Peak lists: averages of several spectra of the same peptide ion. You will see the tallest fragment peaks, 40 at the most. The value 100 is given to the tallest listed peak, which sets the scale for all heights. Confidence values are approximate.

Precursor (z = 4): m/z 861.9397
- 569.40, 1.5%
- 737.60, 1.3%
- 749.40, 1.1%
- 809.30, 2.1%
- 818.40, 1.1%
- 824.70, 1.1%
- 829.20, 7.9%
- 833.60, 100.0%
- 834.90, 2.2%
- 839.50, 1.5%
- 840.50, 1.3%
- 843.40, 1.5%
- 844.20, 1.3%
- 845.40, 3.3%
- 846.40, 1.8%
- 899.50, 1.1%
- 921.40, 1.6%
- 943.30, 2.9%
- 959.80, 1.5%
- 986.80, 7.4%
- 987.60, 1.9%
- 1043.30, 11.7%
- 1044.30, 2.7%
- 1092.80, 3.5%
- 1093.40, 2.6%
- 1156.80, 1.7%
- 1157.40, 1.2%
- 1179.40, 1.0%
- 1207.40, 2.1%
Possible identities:
* DPFTRSSKITQVISSC(+57.02)FTRLFKFEYSSGR 90%
Explained intensity: 19%
Protein match: Vitellogenin-2 (VTG2, P02845)
Residues: 87-115
Fragment annotation: y17 2+ 1043.30, y16 2+ 986.80, y18 2+ 1092.80, y7 845.40, y15 2+ 943.30, y20 2+ 1207.40, y7 iso1 846.40

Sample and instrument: The origin of the sample is Gallus gallus. The peptide ions were fragmented by CID. Fragment m/z values are accurate only to about 0.5.